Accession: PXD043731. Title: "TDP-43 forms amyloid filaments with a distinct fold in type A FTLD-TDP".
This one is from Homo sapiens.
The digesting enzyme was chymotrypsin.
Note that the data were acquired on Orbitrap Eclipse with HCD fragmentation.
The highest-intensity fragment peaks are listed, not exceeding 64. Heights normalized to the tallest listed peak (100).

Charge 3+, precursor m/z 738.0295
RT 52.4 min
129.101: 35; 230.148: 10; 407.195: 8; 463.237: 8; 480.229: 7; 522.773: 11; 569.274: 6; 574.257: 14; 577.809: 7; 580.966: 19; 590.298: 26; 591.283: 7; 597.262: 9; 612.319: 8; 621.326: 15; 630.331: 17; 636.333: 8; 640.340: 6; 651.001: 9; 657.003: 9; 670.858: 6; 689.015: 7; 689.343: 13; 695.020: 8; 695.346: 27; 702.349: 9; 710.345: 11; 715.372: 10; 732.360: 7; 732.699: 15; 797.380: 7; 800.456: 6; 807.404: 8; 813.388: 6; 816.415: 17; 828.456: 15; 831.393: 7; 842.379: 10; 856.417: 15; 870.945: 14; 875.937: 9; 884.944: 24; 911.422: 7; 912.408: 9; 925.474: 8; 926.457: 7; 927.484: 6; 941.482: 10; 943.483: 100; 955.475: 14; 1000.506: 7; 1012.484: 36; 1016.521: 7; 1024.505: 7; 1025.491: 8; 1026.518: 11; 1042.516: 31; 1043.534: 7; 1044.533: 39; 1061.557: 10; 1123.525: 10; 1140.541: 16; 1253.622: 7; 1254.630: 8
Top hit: SRSNEKEQLQGLNDRFAGY
Match probability: 90%
Elemental formula: C93H146N30O33; Precursor mass error: -0.1 ppm; Taxon: Homo sapiens; Neutral mass: 2211.067 Da; Residues whose order the peaks leave open: S1-E5, G11-L12, N13-Y19
Ions assigned:
y7	842.379
y9	1012.484
y10	1140.541
y11	1253.622
b5	574.257
b6	702.349
b7	831.393
b8(2+)	480.229
y10-NH3	1123.525
b7-H2O	813.388
b7-H2O(2+)	407.195
prec-NH3(3+)	732.360
prec-NH3(3+) isotope	732.699
y11 isotope	1254.630